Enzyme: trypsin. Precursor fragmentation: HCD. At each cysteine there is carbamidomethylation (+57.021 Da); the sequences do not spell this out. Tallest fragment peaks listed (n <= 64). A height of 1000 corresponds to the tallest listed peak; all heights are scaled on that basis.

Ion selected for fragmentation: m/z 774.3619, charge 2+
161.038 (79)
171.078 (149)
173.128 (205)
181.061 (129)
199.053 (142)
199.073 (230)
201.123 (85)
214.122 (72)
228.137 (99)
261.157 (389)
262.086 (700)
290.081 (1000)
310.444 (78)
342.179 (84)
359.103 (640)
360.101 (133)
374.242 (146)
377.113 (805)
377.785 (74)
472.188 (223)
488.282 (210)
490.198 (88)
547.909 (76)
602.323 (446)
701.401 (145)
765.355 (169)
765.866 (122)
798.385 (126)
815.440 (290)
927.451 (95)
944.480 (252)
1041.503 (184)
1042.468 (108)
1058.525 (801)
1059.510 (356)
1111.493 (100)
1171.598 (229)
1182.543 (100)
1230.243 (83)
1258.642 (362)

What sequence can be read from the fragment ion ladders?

Converting the precursor at m/z 774.3619 (2+) to neutral mass gives 1546.709 Da.

Beginning at water plus a proton (19.018), read the y ions from the C-terminus:
y2 261.157: +242.139 = a mass that would fit E + L/I, or K + N
y3 374.242: +113.085 = L/I
y4 488.282: +114.040 = N
y5 602.323: +114.041 = N
y6 701.401: +99.078 = V
y7 815.440: +114.039 = N
y8 944.480: +129.040 = E
y9 1058.525: +114.045 = N
y10 1171.598: +113.073 = L/I
y11 1258.642: +87.044 = S
Delta mass, final y ion to intact peptide (MH+): 289.07 = a mass that would fit C(+57.02) + E

b-ion series, N-terminus onward, starting at 1.007 (a proton):
b2 290.081: +289.074 = a mass that would fit C(+57.02) + E
b3 377.113: +87.032 = S
b4 490.198: +113.085 = L/I

Together the steps give <289.074>SLNENVNNL<242.139>, with each open stretch written as its mass. I and L are not distinguished.

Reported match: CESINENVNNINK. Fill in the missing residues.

C[+57.0215]E accounts for the 289.074 gap (calc. 289.073).
NK accounts for the 242.139 gap (calc. 242.138).
The peptide's calculated mass is 1546.705 Da.

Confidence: firm
Ions assigned: 261.157 = y2, 374.242 = y3, 488.282 = y4, 602.323 = y5, 701.401 = y6, 815.440 = y7, 944.480 = y8, 1058.525 = y9, 1171.598 = y10, 1258.642 = y11, 290.081 = b2, 377.113 = b3, 490.198 = b4, 927.451 = y8-NH3, 1041.503 = y9-NH3, 359.103 = b3-H2O, 472.188 = b4-H2O, 262.086 = a2, 765.355 = prec-H2O++, 173.128 = internal SI-CO, 201.123 = internal SI, 228.137 = internal IN, 342.179 = internal NNI